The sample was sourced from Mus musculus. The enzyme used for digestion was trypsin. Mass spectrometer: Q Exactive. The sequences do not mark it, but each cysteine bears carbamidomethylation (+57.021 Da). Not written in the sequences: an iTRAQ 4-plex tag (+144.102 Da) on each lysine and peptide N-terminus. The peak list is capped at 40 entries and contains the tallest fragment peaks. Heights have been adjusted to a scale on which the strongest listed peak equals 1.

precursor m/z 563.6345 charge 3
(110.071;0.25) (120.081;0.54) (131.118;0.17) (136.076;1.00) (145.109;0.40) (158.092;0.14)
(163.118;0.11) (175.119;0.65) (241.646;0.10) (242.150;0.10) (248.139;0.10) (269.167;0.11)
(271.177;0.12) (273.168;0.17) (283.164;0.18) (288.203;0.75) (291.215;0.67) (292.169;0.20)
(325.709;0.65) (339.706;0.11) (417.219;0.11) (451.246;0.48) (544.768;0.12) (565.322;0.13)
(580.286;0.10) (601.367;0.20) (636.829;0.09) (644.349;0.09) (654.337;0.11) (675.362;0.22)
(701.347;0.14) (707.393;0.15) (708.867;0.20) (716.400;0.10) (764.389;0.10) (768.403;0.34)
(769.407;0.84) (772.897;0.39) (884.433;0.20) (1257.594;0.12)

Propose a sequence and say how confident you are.
QFYAYRDALEIR
Reliability: 99%

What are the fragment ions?
imm. Y: 136.076
y2: 288.203
y1: 175.119
imm. F: 120.081
tag ion: 145.109
y11^2: 708.867
y5: 601.367
b1: 273.168
y1-NH3: 158.092
b10^2: 701.347
y2-NH3: 271.177
b7^2: 544.768
b4: 654.337
b8^2: 580.286
y6: 716.400
b9^2: 636.829

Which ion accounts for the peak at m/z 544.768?
It is b7^2 at m/z 544.768: the first 7 residues (QFYAYRD), charge 2+.

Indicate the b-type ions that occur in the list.
b1, b4, b7, b8, b9 and b10.